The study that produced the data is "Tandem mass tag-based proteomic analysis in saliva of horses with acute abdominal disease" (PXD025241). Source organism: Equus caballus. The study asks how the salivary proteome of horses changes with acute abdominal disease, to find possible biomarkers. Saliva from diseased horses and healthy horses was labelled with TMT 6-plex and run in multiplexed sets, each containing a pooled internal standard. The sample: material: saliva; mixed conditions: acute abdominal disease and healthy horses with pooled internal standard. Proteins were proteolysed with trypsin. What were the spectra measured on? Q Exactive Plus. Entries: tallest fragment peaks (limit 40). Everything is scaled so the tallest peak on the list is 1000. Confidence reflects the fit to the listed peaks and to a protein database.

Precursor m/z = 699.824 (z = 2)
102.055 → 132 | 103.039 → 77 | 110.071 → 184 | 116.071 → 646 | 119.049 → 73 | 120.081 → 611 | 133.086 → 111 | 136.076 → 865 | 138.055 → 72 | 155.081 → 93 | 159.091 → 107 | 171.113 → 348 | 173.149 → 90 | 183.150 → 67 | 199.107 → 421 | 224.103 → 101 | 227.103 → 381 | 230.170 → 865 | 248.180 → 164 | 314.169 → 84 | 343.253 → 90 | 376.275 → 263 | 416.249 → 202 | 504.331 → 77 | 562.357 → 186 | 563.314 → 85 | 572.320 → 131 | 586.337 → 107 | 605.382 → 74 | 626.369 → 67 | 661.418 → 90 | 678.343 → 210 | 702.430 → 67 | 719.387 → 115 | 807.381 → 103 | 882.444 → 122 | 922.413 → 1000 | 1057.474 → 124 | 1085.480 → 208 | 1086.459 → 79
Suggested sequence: (+229.16)-WFDEDYPTP (high)
Elemental formula: C64[13C]4H88N11[15N]O20
Share of listed intensity explained: 64%
Bonds covered: 7 of 8
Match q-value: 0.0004
Species: Equus caballus
Cleavage: one end was not made by the enzyme
Order taken from the database: P7-T8
Fragment assignments:
* 922.413 = b5
* 136.076 = immonium Y
* 230.170 = tag ion
* 116.071 = y1
* 120.081 = immonium F
* 199.107 = y2-H2O
* 678.343 = b3
* 1085.480 = b6
* 416.249 = b1
* 102.055 = immonium E
* 1057.474 = a6
* 159.091 = immonium W
* 807.381 = b4
* 563.314 = b2
* 314.169 = y3